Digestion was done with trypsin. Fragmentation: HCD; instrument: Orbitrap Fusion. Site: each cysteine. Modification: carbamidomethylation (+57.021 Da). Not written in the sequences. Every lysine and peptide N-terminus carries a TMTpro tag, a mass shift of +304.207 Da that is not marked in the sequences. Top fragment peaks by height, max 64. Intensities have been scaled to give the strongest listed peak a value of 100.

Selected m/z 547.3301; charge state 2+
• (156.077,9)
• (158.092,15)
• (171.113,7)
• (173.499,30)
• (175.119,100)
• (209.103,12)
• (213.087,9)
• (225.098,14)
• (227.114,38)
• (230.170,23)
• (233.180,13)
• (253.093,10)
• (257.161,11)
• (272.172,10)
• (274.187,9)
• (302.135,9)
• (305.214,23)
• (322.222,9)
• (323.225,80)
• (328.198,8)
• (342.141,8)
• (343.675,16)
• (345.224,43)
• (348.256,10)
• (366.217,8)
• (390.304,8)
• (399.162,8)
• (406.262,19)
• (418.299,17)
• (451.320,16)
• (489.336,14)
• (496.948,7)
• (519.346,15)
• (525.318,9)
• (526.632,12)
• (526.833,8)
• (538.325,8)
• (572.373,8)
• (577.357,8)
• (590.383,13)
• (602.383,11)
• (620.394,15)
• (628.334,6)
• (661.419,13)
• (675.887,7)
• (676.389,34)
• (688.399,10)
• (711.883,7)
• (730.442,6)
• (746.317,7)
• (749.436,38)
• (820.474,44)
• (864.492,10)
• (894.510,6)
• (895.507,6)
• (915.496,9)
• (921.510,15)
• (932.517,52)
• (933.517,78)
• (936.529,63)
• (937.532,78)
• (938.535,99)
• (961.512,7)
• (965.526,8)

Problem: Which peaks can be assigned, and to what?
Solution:
175.119: y(1)
274.187: y(2)
345.224: y(3)
688.399: y(6)
406.262: b(1)
519.346: b(2)
620.394: b(3)
749.436: b(4)
820.474: b(5)
158.092: y(1)-NH3
257.161: y(2)-NH3
328.198: y(3)-NH3
602.383: b(3)-H2O
538.325: precursor-H2O 2+
302.135: int TEA
305.214: cleaved tag

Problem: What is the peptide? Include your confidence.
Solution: TITEAVR
P(correct): 99%
Lower-ranked matches: none

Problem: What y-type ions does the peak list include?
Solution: y1, y2, y3 and y6.